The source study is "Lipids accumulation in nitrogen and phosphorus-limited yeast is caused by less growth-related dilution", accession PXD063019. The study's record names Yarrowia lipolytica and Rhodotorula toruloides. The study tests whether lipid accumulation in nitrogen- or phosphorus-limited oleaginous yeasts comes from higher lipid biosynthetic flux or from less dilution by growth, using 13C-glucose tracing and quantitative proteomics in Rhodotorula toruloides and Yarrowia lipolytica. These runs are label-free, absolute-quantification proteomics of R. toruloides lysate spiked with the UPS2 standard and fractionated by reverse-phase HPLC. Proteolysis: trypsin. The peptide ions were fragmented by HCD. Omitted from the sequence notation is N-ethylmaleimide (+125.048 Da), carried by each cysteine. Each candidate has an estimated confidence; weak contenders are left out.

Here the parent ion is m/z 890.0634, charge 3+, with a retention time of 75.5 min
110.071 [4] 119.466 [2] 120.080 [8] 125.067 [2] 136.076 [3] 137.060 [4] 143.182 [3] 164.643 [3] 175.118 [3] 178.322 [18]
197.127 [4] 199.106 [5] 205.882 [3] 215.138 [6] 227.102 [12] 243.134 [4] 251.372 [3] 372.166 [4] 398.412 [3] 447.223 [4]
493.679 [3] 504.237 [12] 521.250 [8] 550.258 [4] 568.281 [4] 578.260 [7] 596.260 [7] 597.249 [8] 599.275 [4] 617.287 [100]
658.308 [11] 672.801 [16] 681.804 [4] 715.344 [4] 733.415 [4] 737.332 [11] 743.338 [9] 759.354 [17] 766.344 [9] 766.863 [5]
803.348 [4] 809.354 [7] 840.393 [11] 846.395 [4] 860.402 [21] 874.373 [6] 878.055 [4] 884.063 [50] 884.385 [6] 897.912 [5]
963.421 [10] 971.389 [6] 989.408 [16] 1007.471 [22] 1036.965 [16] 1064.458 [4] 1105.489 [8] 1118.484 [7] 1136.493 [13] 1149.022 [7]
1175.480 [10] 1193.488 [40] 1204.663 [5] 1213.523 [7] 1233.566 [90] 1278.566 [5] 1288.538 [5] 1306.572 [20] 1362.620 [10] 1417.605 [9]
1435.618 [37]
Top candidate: EIESHFMDFGLEPEFTTHNTMR, probability 99%
Theoretical neutral mass: 2667.1734 Da
Share of listed intensity explained: 86%
Cleavages seen: 17 of 21
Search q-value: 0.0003
Neutral mass: 2667.168 Da
Residues whose order the peaks leave open: E1-I2, P13-E14, N19-M21
Identified fragments: 110.071 H immonium; 120.080 F immonium; 175.118 y1; 199.106 int(EP-CO); 215.138 a2; 227.102 int(EP); 243.134 b2; 372.166 b6++; 447.223 int(FGLE); 504.237 y8++; 521.250 y4; 578.260 b5-H2O; 596.260 b5; 597.249 b10++; 617.287 y10++; 658.308 y5; 672.801 y11-H2O++; 681.804 y11++; 715.344 a6; 743.338 b6; 759.354 y6; 766.344 y19+++; 766.863 y13++; 809.354 y20+++; 840.393 y14++; 860.402 y7; 874.373 b7; 884.063 precursor-H2O+++; 884.385 precursor-NH3+++; 897.912 y15++; 963.421 y16++; 971.389 b8-H2O; 989.408 b8; 1007.471 y8; 1036.965 y17++; 1105.489 y18++; 1136.493 b9; 1149.022 y19++; 1175.480 b10-H2O; 1193.488 b10; 1213.523 y20++; 1233.566 y10; 1306.572 b11; 1362.620 y11; 1417.605 b12-H2O; 1435.618 b12